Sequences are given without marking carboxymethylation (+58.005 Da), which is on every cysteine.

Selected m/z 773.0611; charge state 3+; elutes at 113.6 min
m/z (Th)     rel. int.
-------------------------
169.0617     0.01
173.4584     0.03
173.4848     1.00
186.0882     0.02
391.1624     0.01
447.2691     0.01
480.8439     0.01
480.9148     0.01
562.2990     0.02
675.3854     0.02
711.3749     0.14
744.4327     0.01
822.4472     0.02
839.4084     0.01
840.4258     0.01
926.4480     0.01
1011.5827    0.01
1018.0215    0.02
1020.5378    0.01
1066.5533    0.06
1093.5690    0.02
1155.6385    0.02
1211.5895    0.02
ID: GQPPLESSLDSLGDVFLDSGRK
Posterior probability: 90%
Molecular formula: C100H161N27O36; Calculated mass: 2316.1598 Da; Share of listed intensity explained: 23%; Measured neutral mass: 2316.161 Da; Stretches of unproven order: G1-Q2, P4-L12, G13-V15, S19-K22
Assigned peaks: 447.27 is y4; 562.30 is y5 +D; 675.39 is y6 +L; 822.45 is y7 +F; 1093.57 is y10 +GDV; 1018.02 is y19²⁺; 1066.55 is y20²⁺ +P; 711.37 is y20³⁺; 186.09 is b2 +GQ; 169.06 is b2-NH3

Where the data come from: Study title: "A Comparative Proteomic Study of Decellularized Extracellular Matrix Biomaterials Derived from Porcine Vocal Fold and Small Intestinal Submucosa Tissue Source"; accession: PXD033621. Sample organism: Sus scrofa. The study compares the proteomes of decellularized extracellular matrix (dECM) biomaterials from two porcine tissue sources. Native vocal fold tissue, vocal fold dECM, and a commercial small intestinal submucosa dECM were each analysed in six runs. Sample conditions: material: vocal fold; treatment: decellularized. The protease here was trypsin. Acquisition instrument: Orbitrap Fusion.